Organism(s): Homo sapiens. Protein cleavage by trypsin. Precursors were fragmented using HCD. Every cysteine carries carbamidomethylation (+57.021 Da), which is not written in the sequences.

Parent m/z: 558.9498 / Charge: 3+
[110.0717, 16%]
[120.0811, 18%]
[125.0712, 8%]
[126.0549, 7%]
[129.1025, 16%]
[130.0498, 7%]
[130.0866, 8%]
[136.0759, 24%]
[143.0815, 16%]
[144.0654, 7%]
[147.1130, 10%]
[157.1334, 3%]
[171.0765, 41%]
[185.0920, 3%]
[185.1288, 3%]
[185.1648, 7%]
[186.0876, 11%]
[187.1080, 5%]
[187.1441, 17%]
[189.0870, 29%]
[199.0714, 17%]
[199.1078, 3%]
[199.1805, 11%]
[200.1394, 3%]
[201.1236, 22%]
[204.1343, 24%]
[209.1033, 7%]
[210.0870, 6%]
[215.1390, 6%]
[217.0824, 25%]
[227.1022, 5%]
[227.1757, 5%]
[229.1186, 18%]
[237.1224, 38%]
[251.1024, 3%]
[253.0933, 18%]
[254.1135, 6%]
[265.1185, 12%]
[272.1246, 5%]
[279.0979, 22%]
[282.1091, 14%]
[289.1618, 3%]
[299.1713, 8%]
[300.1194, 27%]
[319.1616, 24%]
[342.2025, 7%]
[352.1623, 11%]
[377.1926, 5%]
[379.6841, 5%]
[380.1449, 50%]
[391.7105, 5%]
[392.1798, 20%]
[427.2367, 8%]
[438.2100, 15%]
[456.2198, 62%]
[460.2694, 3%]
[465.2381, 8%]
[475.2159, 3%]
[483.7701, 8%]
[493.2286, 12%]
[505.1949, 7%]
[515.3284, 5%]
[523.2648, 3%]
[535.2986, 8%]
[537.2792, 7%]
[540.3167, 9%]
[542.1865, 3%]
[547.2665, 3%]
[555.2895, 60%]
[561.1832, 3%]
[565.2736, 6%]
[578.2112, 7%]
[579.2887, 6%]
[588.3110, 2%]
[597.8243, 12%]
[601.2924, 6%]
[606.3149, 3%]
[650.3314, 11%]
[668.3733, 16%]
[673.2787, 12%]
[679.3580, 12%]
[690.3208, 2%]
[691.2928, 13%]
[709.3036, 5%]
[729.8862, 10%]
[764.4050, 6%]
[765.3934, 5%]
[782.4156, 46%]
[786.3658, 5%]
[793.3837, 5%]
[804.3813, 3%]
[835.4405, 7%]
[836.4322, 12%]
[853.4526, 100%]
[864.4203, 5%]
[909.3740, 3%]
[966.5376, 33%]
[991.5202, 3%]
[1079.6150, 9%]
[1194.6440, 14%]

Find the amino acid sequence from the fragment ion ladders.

Neutral mass 1673.828 Da (precursor m/z 558.9498, 3+).

y series | from C-terminus | start H2O + H+ (19.018):
y1 147.1130: +128.0952 = K
y2 204.1343: +57.0213 = G
y3 319.1616: +115.0273 = D
y4 456.2198: +137.0582 = H
y5 555.2895: +99.0697 = V
y6 668.3733: +113.0838 = L/I
y7 782.4156: +114.0423 = N
y8 853.4526: +71.0370 = A
y9 966.5376: +113.0850 = L/I
y10 1079.6150: +113.0774 = L/I
y11 1194.6440: +115.0290 = D
Gap from the last y ion to MH+: 480.19 = a stretch of undetermined residues

The b ions, taken from the N-terminus, build up from a proton (1.007):
b2 217.0824: +216.0751 = a gap (could be D + T, or E + S, in either order)
b 709.3036: +492.2212 = a stretch of undetermined residues

Given the precursor mass, the b ion at 217.0824 and the y ion at 1194.6440 break bonds that are 264.12 apart: a gap (could be T + Y, in either order)

Together the steps give (216.0751 Da)(264.12 Da)DLLANLVHDGK, with each open stretch written as its mass. Each L may be isoleucine.

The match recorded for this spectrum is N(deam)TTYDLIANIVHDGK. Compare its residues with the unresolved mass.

The gap of 216.0751 is N(deam)T, calculated 216.075.
The gap of 264.12 is TY, calculated 264.111.
Total: 1673.826 Da calculated, 1673.828 Da from the precursor.

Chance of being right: 99%
Matched peaks: 147.1130 -> y1; 204.1343 -> y2; 319.1616 -> y3; 456.2198 -> y4; 555.2895 -> y5; 668.3733 -> y6; 782.4156 -> y7; 391.7105 -> y7²⁺; 853.4526 -> y8; 966.5376 -> y9; 483.7701 -> y9²⁺; 1079.6150 -> y10; 540.3167 -> y10²⁺; 1194.6440 -> y11; 597.8243 -> y11²⁺; 679.3580 -> y12²⁺; 729.8862 -> y13²⁺; 217.0824 -> b2; 709.3036 -> b6; 129.1025 -> y1-H2O; 130.0866 -> y1-NH3; 187.1080 -> y2-NH3; 438.2100 -> y4-H2O; 537.2792 -> y5-H2O; 764.4050 -> y7-H2O; 765.3934 -> y7-NH3; 835.4405 -> y8-H2O; 836.4322 -> y8-NH3; 199.0714 -> b2-H2O; 300.1194 -> b3-H2O; 578.2112 -> b5-H2O; 691.2928 -> b6-H2O; 804.3813 -> b7-H2O; 189.0870 -> a2; 157.1334 -> int. IA-CO; 185.1288 -> int. IA; 186.0876 -> int. AN; 199.1805 -> int. LI-CO; 201.1236 -> int. DL-CO; 227.1757 -> int. LI; 229.1186 -> int. DL; 237.1224 -> int. TY-CO; 251.1024 -> int. YD-CO; 253.0933 -> int. HD; 265.1185 -> int. TY; 279.0979 -> int. YD; 299.1713 -> int. IAN; 342.2025 -> int. DLI; 352.1623 -> int. VHD; 380.1449 -> int. TYD; 392.1798 -> int. YDL; 493.2286 -> int. TYDL; 110.0717 -> imm. H; 136.0759 -> imm. Y